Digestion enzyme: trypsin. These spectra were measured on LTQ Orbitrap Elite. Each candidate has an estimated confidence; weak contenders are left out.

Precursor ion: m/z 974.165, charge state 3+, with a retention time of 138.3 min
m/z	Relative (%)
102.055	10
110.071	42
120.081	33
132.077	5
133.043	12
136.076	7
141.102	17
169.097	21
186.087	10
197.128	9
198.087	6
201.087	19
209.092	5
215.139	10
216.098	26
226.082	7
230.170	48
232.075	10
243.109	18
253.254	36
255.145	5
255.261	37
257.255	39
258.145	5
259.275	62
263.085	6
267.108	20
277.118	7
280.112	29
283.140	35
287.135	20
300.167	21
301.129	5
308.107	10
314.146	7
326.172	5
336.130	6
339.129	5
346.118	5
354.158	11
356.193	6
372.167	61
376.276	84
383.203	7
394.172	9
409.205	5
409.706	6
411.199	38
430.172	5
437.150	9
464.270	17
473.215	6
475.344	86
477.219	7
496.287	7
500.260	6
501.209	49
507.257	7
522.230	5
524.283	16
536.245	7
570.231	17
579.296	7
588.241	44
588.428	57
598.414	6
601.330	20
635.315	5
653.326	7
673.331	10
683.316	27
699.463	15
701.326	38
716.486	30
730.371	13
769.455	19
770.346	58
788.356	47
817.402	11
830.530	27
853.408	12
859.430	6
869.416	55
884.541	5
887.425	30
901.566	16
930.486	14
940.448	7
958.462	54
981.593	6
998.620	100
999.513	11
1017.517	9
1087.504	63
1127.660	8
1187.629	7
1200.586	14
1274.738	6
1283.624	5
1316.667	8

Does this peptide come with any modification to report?
Yes, carbamidomethylation on C15 and a TMT 6/10/11-plex tag on K24.

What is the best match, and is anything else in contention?
AYHESLSVAEITNAC(cam)FEPANQLVK(tmt) (firm)

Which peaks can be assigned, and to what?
[(998.620, "y7"), (475.344, "y2"), (376.276, "y1"), (1087.504, "b10"), (372.167, "b3"), (770.346, "b7-H2O"), (588.428, "y3"), (869.416, "b8-H2O"), (958.462, "b9"), (501.209, "b4"), (230.170, "cleaved tag"), (788.356, "b7"), (588.241, "b5"), (110.071, "immonium H"), (411.199, "int. PANQ"), (701.326, "b6"), (283.140, "int. PAN"), (120.081, "immonium F"), (716.486, "y4"), (887.425, "b8"), (280.112, "int. C(cam)F-CO"), (683.316, "b6-H2O"), (830.530, "y5"), (216.098, "int. TN"), (169.097, "int. PA"), (287.135, "int. TNA"), (267.108, "int. HE"), (201.087, "int. AE"), (243.109, "int. NQ"), (141.102, "int. PA-CO"), (570.231, "b5-H2O"), (901.566, "y6"), (524.283, "int. PANQL"), (699.463, "y4-NH3"), (1200.586, "b11"), (133.043, "immonium C(cam)"), (354.158, "b3-H2O"), (215.139, "int. IT"), (308.107, "int. C(cam)F"), (232.075, "int. AC(cam)"), (186.087, "int. NA"), (673.331, "a6"), (102.055, "immonium E"), (197.128, "int. IT-H2O"), (437.150, "int. C(cam)FE"), (1127.660, "y8"), (314.146, "int. ANQ"), (940.448, "b9-H2O"), (136.076, "immonium Y"), (277.118, "int. FE"), (1274.738, "y9"), (859.430, "a8"), (473.215, "a4"), (356.193, "int. NQL"), (981.593, "y7-NH3"), (198.087, "int. TN-H2O"), (346.118, "int. NAC(cam)"), (258.145, "int. SVA"), (884.541, "y6-NH3"), (301.129, "int. YH"), (430.172, "int. YHE"), (1283.624, "b12-H2O")]